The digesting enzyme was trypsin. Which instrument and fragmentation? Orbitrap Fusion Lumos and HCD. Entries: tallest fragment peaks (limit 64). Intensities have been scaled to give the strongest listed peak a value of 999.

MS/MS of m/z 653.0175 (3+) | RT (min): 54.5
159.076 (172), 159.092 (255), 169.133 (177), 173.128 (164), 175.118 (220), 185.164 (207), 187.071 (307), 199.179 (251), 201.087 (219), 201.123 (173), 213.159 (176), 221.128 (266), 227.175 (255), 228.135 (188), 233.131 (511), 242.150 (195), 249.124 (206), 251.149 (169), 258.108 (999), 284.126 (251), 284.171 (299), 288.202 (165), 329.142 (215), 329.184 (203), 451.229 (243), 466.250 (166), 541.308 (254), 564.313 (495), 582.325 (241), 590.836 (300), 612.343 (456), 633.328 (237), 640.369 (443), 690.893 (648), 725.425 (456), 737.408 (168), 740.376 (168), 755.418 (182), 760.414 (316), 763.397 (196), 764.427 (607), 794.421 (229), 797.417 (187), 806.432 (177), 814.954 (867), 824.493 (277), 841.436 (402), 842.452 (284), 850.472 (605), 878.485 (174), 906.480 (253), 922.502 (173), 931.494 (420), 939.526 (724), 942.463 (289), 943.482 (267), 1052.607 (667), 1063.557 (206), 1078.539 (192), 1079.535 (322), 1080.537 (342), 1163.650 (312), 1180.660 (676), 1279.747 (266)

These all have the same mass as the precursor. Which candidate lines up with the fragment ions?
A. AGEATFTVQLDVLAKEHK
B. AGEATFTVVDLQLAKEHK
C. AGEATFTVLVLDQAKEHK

Candidate A. Counting the matched b and y ions gives 17 for A, 14 for B and 13 for C.

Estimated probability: 0.99
Ion assignments: 159.076: int(GE-CO), 173.128: int(TV-CO), 185.164: int(VL-CO), 187.071: int(GE), 201.087: int(EA), 201.123: int(TV), 213.159: int(VL), 221.128: int(TF-CO), 228.135: int(VQ), 242.150: int(QL), 249.124: int(TF), 258.108: b3, 284.171: y2, 329.142: b4, 541.308: y4, 582.325: y10-NH3++, 590.836: y10++, 612.343: y5, 640.369: y11++, 690.893: y12++, 725.425: y6, 755.418: y13-H2O++, 764.427: y13++, 806.432: y14-NH3++, 814.954: y14++, 824.493: y7, 850.472: y15++, 906.480: y16-NH3++, 922.502: y8-NH3, 939.526: y8, 1052.607: y9, 1163.650: y10-NH3, 1180.660: y10, 1279.747: y11